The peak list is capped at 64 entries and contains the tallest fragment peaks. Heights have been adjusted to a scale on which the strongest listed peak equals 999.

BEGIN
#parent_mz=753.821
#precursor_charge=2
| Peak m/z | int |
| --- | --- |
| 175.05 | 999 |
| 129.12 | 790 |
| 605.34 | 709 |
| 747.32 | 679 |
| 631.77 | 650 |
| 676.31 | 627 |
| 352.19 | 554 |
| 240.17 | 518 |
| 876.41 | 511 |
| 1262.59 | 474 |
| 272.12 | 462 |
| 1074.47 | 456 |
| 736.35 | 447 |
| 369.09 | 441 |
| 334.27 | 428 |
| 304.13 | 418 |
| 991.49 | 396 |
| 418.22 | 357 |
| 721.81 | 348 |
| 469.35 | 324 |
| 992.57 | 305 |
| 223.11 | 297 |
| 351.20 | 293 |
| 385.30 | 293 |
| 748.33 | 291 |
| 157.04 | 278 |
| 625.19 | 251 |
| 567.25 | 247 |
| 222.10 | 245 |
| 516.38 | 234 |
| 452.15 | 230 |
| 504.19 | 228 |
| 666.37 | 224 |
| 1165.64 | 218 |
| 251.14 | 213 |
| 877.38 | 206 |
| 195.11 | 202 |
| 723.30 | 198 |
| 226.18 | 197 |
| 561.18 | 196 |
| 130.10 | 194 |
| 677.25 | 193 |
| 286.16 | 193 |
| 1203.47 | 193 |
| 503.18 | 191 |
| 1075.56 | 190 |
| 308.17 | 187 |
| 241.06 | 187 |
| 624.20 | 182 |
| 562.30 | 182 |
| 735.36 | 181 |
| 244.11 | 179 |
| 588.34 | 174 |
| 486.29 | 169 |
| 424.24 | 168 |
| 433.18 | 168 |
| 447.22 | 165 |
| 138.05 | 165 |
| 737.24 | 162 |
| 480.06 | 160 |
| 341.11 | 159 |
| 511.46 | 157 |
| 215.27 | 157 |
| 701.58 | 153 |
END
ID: [Ammonia-loss]-QKEM[Oxidation]DEAATAEER
Probability correct: 0.99
Modifications: ammonia loss on the N-terminus and oxidation on M4
Calculated monoisotopic mass: 1505.6304 Da
Backbone bonds with an ion: 11 of 12
From protein: Eukaryotic translation initiation factor 4 gamma 1 (Eif4g1, Q6NZJ6)
Residues: 869-881
Peak labels:
175.05	y1
605.34	y5
747.32	y7
676.31	y6
352.19	b3-17
240.17	b2
876.41	y8
1074.47	b10
369.09	b3
304.13	y2
991.49	y9
992.57	y9 M+1
223.11	b2-17
351.20	b3-18
748.33	y7 M+1
157.04	y1-18
222.10	b2-18
504.19	y4
877.38	y8 M+1
677.25	y6 M+1
286.16	y2-18
1203.47	b11
1075.56	b10 M+1
588.34	y5-17
486.29	y4-18
433.18	y3
341.11	a3

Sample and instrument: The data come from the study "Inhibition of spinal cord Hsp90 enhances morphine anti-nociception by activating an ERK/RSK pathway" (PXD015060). Material from Mus musculus was analysed. Sample details: material: spinal cord lysate; extract: SDS-PAGE gel slice, in-gel trypsin digest. The peptides were measured on Orbitrap Fusion Lumos. Fragment m/z values are accurate only to about 0.5.